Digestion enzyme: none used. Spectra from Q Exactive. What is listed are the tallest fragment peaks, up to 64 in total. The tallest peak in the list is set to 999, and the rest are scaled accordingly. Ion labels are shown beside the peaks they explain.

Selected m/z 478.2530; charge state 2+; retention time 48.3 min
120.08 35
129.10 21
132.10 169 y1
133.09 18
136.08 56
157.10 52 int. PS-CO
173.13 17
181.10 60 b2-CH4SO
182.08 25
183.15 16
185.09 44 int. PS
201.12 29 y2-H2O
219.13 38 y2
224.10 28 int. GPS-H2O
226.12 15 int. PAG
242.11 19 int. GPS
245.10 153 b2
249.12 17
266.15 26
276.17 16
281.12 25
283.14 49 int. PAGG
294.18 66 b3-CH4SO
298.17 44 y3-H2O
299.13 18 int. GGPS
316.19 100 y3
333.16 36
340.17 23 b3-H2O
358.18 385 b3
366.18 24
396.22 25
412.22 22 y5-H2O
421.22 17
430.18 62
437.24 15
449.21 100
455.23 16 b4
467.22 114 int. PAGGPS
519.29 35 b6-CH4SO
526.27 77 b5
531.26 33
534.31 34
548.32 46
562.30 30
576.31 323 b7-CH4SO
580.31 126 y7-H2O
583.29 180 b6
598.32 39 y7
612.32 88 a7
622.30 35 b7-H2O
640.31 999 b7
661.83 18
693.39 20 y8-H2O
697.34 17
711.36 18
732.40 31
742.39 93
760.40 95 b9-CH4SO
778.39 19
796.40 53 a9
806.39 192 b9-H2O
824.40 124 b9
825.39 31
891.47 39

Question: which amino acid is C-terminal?
Leucine or isoleucine, written L/I.

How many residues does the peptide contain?
10 residues long.

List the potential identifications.
  M[Oxidation]PLPAGGPSI - 99%

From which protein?
Nuclear receptor corepressor 1 (NCOR1, O75376), residues 1796 to 1805.